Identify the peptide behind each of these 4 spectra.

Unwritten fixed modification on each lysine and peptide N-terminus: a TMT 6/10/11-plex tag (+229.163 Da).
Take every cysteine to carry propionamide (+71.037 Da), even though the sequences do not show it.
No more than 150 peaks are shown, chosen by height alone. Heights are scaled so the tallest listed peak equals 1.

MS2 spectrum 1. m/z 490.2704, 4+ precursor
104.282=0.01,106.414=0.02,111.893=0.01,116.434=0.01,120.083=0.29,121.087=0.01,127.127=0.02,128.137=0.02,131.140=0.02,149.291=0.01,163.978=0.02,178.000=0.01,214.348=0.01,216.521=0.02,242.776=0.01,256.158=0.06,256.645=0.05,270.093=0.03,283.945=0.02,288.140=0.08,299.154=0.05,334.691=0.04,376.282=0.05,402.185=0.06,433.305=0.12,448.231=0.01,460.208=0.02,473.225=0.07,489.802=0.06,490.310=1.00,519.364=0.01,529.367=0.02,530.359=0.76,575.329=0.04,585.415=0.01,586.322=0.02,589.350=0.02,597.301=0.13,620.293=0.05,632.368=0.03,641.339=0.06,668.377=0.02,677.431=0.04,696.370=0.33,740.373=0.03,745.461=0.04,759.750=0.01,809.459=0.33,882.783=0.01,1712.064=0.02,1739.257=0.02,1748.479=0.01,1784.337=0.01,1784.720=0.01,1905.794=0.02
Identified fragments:
696.370: b5
809.459: b6
433.305: y2
641.339: b10²⁺
376.282: y1
575.329: y8²⁺
677.431: y4
668.377: a5
127.127: reporter ion
529.367: y3-NH3
131.140: reporter ion
128.137: reporter ion
Candidate: HGSANINDRSMLGK, 0.90
Elemental formula: C76[13C]8H142N24[15N]2O25S
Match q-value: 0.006
Observed mass: 1957.052 Da

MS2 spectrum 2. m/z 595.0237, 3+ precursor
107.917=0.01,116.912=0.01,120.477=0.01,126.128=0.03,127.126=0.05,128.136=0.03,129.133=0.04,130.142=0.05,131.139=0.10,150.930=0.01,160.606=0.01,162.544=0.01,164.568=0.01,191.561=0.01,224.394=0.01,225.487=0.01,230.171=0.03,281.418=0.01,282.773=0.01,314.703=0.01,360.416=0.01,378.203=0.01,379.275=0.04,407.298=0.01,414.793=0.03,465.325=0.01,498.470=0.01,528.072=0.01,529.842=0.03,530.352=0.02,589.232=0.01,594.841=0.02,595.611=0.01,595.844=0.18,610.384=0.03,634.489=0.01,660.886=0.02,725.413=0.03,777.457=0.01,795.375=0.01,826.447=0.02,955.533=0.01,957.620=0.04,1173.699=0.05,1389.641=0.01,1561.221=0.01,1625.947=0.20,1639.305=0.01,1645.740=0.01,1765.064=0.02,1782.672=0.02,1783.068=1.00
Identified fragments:
1783.068: p
131.139: reporter ion
130.142: reporter ion
1173.699: b7
127.126: reporter ion
129.133: reporter ion
379.275: b3²⁺
957.620: b5
725.413: y4
610.384: y3
128.136: reporter ion
230.171: cleaved tag
529.842: b6²⁺
126.128: reporter ion
414.793: b4²⁺
826.447: y5
660.886: b8²⁺
Candidate: KVAAETDFSK, 0.99
Elemental formula: C72[13C]12H138N15[15N]3O23
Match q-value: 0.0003
Observed mass: 1782.049 Da

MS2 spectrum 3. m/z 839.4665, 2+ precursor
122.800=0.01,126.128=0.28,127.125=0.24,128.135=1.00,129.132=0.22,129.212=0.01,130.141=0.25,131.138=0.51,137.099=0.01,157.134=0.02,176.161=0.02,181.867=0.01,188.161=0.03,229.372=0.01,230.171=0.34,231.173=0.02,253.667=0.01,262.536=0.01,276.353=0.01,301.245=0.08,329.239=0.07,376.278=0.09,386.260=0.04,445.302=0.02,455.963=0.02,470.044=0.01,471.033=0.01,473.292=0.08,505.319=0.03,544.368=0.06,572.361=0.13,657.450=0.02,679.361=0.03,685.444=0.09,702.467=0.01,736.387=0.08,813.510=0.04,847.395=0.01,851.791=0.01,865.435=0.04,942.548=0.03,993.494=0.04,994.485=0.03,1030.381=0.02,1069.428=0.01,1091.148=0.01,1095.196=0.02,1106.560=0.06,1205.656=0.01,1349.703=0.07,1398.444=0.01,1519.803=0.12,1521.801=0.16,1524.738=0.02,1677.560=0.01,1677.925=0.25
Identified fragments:
128.135: reporter ion
131.138: reporter ion
230.171: cleaved tag
126.128: reporter ion
130.141: reporter ion
1677.925: p
127.125: reporter ion
129.132: reporter ion
572.361: b4
685.444: b5
376.278: y1
473.292: b3
301.245: a1
736.387: y4
329.239: b1
1349.703: y10
1106.560: y7
544.368: a4
993.494: y6
386.260: b2
865.435: y5
813.510: b6
505.319: y2
679.361: y3
942.548: b7
445.302: a3
231.173: cleaved tag isotope
657.450: a5
1205.656: y8
Candidate: VGSVLQEGCEK, 0.99
Elemental formula: C66[13C]8H126N16[15N]2O23S
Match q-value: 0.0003
Observed mass: 1676.918 Da

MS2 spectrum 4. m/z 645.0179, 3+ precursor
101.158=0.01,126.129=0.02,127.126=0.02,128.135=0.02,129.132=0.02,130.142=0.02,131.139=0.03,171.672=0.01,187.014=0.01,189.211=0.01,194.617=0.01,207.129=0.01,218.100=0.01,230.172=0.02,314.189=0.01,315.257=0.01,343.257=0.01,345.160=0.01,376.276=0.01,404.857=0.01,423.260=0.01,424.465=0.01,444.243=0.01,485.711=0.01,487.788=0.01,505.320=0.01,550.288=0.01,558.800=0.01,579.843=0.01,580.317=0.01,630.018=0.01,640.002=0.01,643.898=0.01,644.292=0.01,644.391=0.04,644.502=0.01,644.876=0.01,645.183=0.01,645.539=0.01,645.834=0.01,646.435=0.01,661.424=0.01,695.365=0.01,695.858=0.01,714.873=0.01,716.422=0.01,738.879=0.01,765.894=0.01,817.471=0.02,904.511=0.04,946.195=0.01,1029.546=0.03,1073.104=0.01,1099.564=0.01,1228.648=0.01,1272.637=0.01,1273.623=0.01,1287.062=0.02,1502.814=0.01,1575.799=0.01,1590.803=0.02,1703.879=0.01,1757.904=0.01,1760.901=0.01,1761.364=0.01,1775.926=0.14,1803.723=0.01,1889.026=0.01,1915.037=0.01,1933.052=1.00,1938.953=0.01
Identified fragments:
1933.052: p
904.511: y5
131.139: reporter ion
1029.546: b8
130.142: reporter ion
126.129: reporter ion
127.126: reporter ion
128.135: reporter ion
129.132: reporter ion
230.172: cleaved tag
1590.803: y12
817.471: b6
661.424: y3
343.257: b1
716.422: b5
550.288: y7-NH3²⁺
376.276: y1
558.800: y7²⁺
738.879: y11²⁺
1272.637: b10
505.320: y2
695.365: y10²⁺
714.873: b11²⁺
444.243: y5-NH3²⁺
1099.564: y7-NH3
Candidate: INSTATPDQDREK, 0.90
Elemental formula: C75[13C]8H139N21[15N]2O29
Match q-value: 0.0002
Observed mass: 1932.032 Da

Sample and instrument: Taxon: Mus musculus. The peptides result from digestion with trypsin. Spectrometer: LTQ Orbitrap Velos. Fragment m/z values are singly charged equivalents where a charge could be assigned, and as recorded otherwise.